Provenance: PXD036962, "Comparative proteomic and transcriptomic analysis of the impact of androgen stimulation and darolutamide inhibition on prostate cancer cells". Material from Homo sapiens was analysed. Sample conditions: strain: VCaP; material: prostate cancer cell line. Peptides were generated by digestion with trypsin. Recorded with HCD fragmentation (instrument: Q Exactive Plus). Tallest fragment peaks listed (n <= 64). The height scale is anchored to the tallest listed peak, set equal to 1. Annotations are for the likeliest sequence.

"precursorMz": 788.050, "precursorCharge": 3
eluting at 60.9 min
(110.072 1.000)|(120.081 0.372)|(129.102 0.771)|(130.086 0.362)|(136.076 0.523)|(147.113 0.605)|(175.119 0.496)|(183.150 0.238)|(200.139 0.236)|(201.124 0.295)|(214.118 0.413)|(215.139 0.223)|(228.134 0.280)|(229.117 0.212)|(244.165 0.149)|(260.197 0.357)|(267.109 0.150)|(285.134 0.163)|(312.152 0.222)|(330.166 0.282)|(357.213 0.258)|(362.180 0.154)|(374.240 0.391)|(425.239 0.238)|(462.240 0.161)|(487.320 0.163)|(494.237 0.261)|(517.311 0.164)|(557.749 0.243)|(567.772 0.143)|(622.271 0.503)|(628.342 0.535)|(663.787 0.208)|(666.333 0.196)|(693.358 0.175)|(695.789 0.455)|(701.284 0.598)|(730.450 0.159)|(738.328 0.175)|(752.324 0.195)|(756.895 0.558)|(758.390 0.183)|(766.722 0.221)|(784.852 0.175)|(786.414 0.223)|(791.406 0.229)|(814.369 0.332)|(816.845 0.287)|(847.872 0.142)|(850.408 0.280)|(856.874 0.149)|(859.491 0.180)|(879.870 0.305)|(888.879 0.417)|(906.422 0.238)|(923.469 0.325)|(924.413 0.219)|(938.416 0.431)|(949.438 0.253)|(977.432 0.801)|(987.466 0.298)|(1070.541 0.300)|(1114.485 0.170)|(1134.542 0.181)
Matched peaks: y1 = 147.11 | y2 = 260.20 | y3 = 374.24 | y4 = 487.32 | y4^2 = 244.17 | y7 = 730.45 | y8 = 859.49 | y12^2 = 693.36 | b6 = 701.28 | b7 = 814.37 | b8 = 977.43 | b9 = 1114.49 | b9^2 = 557.75 | b10^2 = 622.27 | b11^2 = 695.79 | b12^2 = 752.32 | b13^2 = 816.85 | b15^2 = 888.88 | b16^2 = 938.42 | y1-H2O = 129.10 | y1-NH3 = 130.09 | y3-NH3 = 357.21 | b15-H2O^2 = 879.87 | a8 = 949.44 | prec-CH4SO^3 = 766.72 | internal IN-CO = 200.14 | internal DL-CO = 201.12 | internal IN = 228.13 | internal DL = 229.12 | internal HE = 267.11 | internal IES = 330.17 | immonium H = 110.07 | immonium Y = 136.08
Possible peptides:
* (fo)-TREGNDLYHEM(ox)IESGVINLK - 0.55
* T(fo)REGNDLYHEM(ox)IESGVINLK - 0.15
The doubt is over which residue is modified.
Precursor neutral mass: 2361.128 Da